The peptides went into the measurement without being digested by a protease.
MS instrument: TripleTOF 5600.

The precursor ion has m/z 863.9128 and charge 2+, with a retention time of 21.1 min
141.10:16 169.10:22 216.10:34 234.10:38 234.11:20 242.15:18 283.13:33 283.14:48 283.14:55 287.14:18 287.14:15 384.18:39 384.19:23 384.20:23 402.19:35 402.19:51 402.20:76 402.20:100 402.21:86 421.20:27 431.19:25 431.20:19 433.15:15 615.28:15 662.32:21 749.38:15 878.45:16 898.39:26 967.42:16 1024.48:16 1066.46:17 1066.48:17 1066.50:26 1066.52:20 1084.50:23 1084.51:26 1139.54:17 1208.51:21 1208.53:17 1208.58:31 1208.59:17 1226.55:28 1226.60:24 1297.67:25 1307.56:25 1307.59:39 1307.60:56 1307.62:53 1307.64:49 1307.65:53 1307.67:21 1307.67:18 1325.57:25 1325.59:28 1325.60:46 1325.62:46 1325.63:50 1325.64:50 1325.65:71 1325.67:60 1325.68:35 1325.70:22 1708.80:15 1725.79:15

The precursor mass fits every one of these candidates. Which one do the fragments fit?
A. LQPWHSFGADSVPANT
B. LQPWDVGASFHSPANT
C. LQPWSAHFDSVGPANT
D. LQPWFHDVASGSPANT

A (LQPWHSFGADSVPANT). Count of matched b and y ions: 9 for A, 4 for B, 4 for C and 4 for D.

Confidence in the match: 0.99
Assignments:
y2-H2O	216.10
y2	234.11
b2	242.15
int. PAN	283.14
y3-H2O	287.14
y4-H2O	384.19
y4	402.20
int. PWH	421.20
b5	662.32
b6	749.38
b7-H2O	878.45
b9	1024.48
b10	1139.54
b11-H2O	1208.53
b11	1226.55
b12-H2O	1307.62
b12	1325.63